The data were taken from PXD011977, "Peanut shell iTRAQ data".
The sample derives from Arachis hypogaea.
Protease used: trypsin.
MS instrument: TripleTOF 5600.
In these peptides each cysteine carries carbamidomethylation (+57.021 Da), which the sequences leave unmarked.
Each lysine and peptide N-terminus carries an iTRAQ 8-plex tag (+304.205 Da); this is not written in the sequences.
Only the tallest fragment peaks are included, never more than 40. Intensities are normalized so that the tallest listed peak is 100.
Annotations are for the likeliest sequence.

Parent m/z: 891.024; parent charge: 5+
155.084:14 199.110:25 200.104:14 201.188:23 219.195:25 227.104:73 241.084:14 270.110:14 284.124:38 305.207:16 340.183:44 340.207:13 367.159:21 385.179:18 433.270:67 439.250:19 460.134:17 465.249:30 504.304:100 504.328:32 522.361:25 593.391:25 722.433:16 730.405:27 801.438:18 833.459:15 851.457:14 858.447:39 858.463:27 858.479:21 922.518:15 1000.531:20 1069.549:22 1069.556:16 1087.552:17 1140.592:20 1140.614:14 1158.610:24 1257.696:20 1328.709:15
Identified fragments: [(200.104, "AQ internal"), (227.104, "PE internal"), (284.124, "PGE internal"), (433.270, "b1"), (460.134, "NDDD internal"), (504.304, "b2"), (522.361, "y2"), (593.391, "y3"), (722.433, "y4"), (730.405, "b4"), (801.438, "b5"), (833.459, "y5-H2O"), (858.463, "b6"), (922.518, "y6"), (1000.531, "b8"), (1069.556, "b9-H2O"), (1087.552, "b9"), (1140.592, "b10-H2O"), (1158.610, "b10"), (1257.696, "b11"), (1328.709, "b12")]
Call: QAPEAGAASAVAQEENDDDVPELVPGETFESAAEEAKA
Conf.: 90%
Alternatives: none
Modified residues: only the fixed ones | Molecular formula: C175[13C]14H296N48[15N]2O73 | Share of listed intensity explained: 59% | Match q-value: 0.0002 | Precursor neutral mass: 4450.084 Da | Residues the ladder does not order: P3-E4, Q13-A32, A33-E34, K37-A38